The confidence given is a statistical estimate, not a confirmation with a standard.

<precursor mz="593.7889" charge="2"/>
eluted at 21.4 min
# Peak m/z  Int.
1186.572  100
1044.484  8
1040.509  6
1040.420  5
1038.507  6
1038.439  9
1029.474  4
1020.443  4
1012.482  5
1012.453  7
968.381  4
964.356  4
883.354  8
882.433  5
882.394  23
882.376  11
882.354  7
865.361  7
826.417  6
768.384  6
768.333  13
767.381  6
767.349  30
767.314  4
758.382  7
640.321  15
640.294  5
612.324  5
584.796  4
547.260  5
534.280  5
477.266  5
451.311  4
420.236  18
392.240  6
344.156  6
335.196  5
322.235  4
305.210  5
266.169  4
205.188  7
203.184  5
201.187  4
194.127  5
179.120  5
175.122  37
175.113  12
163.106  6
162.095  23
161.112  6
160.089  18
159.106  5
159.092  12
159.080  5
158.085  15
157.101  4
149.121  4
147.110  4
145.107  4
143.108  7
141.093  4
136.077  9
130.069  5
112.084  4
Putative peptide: [iTRAQ8plex]-DGYWADR (80%)
Fragment ions: y1 (175.122), y6 (767.349), b1 (420.236), b3 (640.321), W immonium (159.092), Y immonium (136.077), a1 (392.240), y3-NH3 (344.156), b4 (826.417), b2 (477.266), a3 (612.324), b6 (1012.482), y4 (547.260), precursor-H2O^2 (584.796)

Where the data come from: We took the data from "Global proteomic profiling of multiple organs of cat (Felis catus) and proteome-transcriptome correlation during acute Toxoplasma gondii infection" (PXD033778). The material is from Felis catus. Tissue lysed in urea/thiourea, trypsin digestion, 8-plex iTRAQ labelling, SCX into 20 fractions, nanoLC on C18, TripleTOF 5600 data-dependent acquisition. Experimental condition: time: 7 days post-infection. Digestion was done with trypsin. The measurements were made on TripleTOF 5600.